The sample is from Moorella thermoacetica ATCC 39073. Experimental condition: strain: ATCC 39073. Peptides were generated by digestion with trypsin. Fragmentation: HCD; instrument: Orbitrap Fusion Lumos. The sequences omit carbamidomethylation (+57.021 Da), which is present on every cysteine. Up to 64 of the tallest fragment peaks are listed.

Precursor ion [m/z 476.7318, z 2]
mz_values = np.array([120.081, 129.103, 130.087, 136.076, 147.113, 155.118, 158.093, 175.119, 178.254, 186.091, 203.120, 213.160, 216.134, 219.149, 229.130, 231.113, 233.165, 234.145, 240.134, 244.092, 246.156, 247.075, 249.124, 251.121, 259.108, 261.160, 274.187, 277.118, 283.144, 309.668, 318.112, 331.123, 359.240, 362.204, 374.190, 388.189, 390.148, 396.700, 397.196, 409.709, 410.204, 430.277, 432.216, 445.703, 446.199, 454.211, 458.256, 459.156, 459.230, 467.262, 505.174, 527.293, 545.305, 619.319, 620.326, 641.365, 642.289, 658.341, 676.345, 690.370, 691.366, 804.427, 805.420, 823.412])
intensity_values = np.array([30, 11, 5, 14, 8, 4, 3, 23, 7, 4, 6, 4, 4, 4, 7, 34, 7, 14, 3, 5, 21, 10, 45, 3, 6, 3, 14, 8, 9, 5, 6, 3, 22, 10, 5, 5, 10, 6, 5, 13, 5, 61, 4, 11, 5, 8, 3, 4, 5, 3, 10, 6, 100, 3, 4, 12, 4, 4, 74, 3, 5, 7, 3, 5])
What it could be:
- EFMDALAR: high, 99%
Formula: C41H65N11O13S | Error: +0.7 ppm | Intensity explained: 60% | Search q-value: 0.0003 | Measured neutral mass: 951.449 Da
Identified fragments:
mz,ion
545.305,y5
676.345,y6
430.277,y4
249.124,a2
120.081,immonium F
175.119,y1
359.240,y3
246.156,y2
505.174,b4-H2O
390.148,b3-H2O
247.075,int. MD
277.118,b2
229.130,y2-NH3
318.112,int. MDA
259.108,b2-H2O
527.293,y5-H2O
823.412,y7
658.341,y6-H2O
158.093,y1-NH3